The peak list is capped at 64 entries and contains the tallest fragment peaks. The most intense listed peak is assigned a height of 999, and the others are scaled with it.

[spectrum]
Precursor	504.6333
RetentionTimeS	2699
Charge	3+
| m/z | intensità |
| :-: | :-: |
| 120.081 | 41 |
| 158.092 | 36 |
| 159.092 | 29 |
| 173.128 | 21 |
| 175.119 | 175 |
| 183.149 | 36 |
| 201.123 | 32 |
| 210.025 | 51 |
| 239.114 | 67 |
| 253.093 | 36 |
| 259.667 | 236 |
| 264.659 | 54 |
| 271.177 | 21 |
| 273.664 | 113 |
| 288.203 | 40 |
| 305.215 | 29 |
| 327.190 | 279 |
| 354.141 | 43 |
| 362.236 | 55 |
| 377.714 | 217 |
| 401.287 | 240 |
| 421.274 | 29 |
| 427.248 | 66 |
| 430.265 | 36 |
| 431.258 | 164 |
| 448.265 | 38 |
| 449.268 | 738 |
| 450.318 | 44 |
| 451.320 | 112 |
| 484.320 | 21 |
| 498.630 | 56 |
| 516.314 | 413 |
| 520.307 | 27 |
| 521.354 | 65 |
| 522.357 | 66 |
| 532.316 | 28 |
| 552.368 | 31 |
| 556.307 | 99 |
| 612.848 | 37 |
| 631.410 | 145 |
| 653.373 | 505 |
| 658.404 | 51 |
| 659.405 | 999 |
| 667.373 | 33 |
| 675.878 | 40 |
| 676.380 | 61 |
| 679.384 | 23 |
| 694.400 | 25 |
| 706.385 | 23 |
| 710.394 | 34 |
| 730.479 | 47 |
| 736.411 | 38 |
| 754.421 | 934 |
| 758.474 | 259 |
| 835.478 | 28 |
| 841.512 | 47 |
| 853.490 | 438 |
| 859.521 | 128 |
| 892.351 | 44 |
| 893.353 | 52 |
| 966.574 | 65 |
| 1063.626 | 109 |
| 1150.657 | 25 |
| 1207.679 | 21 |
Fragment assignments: 175.12 [y1] | 288.20 [y2] | 401.29 [y3] | 516.31 [y4] | 653.37 [y5] | 327.19 [y5²⁺] | 754.42 [y6] | 377.71 [y6²⁺] | 853.49 [y7] | 427.25 [y7²⁺] | 966.57 [y8] | 1063.63 [y9] | 532.32 [y9²⁺] | 1150.66 [y10] | 362.24 [b1] | 449.27 [b2] | 659.41 [b4] | 758.47 [b5] | 859.52 [b6] | 556.31 [b8²⁺] | 612.85 [b9²⁺] | 158.09 [y1-NH3] | 271.18 [y2-NH3] | 736.41 [y6-H2O] | 835.48 [y7-H2O] | 431.26 [b2-H2O] | 841.51 [b6-H2O] | 421.27 [a2] | 631.41 [a4] | 730.48 [a5] | 498.63 [precursor-H2O³⁺] | 173.13 [internal-VT-CO] | 201.12 [internal-VT] | 239.11 [internal-TH] | 253.09 [internal-HD] | 354.14 [internal-THD] | 305.22 [cleaved tag]
Call: (tmtpro)-GSPLVTHDLLR
Match confidence: near certain, 99%
Elemental formula: C61[13C]7H115N17[15N]2O19
Calculated monoisotopic mass: 1510.8792 Da
Precursor error: -0.8 ppm
Backbone bonds with an ion: 10 of 10
Taxon: Mus musculus
Neutral mass: 1510.878 Da
Order taken from the database: none

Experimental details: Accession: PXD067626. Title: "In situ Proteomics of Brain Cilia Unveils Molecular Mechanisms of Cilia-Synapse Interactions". The sample was obtained from Mus musculus. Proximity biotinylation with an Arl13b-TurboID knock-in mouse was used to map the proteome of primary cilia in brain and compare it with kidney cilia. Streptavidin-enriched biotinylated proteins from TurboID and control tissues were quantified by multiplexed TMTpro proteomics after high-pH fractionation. Sample conditions: extract: streptavidin-enriched biotinylated proteins; fraction: fraction 7. Protease used: trypsin. Fragmentation by HCD.